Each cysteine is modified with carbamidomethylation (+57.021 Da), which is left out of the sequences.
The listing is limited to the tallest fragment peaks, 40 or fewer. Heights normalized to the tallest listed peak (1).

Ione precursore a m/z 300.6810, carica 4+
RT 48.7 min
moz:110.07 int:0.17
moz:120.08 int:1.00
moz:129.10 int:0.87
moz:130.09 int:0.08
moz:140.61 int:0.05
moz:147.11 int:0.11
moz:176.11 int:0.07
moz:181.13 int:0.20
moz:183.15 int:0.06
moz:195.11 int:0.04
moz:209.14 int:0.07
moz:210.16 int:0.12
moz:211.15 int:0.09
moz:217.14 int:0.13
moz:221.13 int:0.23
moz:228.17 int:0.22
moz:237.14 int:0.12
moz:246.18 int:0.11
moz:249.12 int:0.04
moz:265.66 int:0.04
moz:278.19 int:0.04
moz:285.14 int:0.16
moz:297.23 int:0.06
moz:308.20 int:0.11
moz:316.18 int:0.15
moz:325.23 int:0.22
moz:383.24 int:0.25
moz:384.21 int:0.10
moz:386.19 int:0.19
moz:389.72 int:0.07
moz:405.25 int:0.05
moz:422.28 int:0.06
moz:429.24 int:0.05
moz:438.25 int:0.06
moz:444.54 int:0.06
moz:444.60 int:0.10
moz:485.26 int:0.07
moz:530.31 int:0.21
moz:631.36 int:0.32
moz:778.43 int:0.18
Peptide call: KVPPFTFHVK
Estimated probability: 99%
PTMs: none
Molecular formula: C60H90N14O12
Calculated monoisotopic mass: 1198.6863 Da
Error: +7.2 ppm
Bonds covered: 8 of 9
Protein: Caveolae-associated protein 1 (CAVIN1, Q6NZI2)
Position in protein: 317-326
Protein's organism: Homo sapiens
Fragment ions:
- F immonium, 120.08
- y1-H2O, 129.10
- y5, 631.36
- y3, 383.24
- FT-CO internal, 221.13
- b3, 325.23
- b2, 228.17
- y4, 530.31
- TFH internal, 386.19
- y6, 778.43
- H immonium, 110.07
- FH internal, 285.14
- y5++, 316.18
- b2-H2O, 210.16
- HV internal, 237.14
- y1, 147.11
- b3-NH3, 308.20
- y2, 246.18
- FHV internal, 384.21
- b2-NH3, 211.15
- y1-NH3, 130.09
- HV-CO internal, 209.14
- y6++, 389.72
- TFHV internal, 485.26
- a3, 297.23
- y7++, 438.25
- b4, 422.28
- y7-H2O++, 429.24
- b4-NH3, 405.25
- FT internal, 249.12
- PP internal, 195.11
- y4++, 265.66

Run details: The sample was sourced from Homo sapiens. Fragmentation used: HCD.